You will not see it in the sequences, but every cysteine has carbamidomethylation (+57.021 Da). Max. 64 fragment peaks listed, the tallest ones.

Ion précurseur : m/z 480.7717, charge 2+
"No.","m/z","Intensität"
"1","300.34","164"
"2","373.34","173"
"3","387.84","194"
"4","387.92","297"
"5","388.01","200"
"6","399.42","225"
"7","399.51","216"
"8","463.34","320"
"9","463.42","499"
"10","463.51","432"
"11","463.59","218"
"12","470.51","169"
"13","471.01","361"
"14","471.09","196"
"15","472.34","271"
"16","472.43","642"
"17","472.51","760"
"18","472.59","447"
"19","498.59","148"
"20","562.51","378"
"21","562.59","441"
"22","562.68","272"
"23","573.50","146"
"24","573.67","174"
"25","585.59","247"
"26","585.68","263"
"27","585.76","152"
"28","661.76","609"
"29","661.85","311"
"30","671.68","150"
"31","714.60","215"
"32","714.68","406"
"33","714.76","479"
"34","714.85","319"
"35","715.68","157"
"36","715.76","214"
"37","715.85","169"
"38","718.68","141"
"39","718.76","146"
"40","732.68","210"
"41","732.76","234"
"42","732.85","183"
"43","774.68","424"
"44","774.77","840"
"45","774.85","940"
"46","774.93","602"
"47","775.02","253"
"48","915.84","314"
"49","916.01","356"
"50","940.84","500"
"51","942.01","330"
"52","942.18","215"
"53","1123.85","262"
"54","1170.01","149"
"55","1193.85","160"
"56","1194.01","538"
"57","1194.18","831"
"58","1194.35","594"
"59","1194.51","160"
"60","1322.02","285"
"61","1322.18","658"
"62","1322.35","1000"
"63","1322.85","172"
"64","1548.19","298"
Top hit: SVIVVSNDK
P(correct): 0.70
Next best: something else (prob. 0.30)
Measured neutral mass: 959.529 Da
Assigned peaks: 300.34 [b3], 387.92 [y7 2+], 399.42 [b4], 463.42 [y4], 498.59 [b5], 562.59 [y5], 585.68 [b6], 661.76 [y6], 671.68 [a7], 774.85 [y7]

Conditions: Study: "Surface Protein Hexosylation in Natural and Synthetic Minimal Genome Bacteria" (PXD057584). The study's record names Mycoplasmoides genitalium G37 and Mycoplasma mycoides subsp. capri str. GM12. Experimental condition: strain: JCVI-Syn3A; material: membrane-enriched cell fraction; genotype: synthetic minimal genome; medium: SP4 medium with 3 mg/mL maltose; time: stationary phase; extract: trypsin/Lys-C digest, C18 cleanup. The protein sample was treated with trypsin for digestion. Instrument | LTQ Orbitrap Velos Pro. Fragment m/z values are accurate only to about 0.5.